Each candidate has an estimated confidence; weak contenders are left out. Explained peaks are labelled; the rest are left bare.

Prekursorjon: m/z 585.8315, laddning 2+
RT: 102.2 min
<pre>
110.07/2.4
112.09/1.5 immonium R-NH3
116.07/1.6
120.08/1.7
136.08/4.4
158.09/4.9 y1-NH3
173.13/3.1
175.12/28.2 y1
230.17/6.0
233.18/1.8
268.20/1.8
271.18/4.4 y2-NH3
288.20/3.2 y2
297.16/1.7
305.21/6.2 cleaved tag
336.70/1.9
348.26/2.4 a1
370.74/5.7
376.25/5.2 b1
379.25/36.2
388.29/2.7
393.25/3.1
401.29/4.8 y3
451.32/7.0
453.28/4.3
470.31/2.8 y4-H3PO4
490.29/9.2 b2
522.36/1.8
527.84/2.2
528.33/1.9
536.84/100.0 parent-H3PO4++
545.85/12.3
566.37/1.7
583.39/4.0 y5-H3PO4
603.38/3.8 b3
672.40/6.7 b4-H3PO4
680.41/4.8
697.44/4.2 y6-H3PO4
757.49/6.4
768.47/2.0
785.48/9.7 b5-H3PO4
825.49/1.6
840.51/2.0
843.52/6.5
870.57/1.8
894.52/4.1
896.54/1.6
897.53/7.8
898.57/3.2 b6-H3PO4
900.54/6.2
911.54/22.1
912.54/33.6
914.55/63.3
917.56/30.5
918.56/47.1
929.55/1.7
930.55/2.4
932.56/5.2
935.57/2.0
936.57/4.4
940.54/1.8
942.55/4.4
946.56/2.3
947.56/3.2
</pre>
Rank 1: (tmtpro)-ANLS(ph)LLR - very strong, 99%
Mods: a TMTpro tag on the N-terminus and phosphorylation on S4; Molecular formula: C42[13C]7H89N12[15N]2O16P; Calculated monoisotopic mass: 1169.6494 Da; Bond coverage: 6 of 6; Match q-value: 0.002; Protein match: Splicing factor, proline- and glutamine-rich (SFPQ, P23246); Location: 280-286; Protein's organism: Homo sapiens; Measured neutral mass: 1169.648 Da

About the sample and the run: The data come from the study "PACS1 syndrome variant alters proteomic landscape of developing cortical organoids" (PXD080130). Sample species: Homo sapiens. The sample: material: cortical organoids. Enzyme used for proteolysis: trypsin. How were the spectra acquired? On Orbitrap Fusion Lumos, using HCD.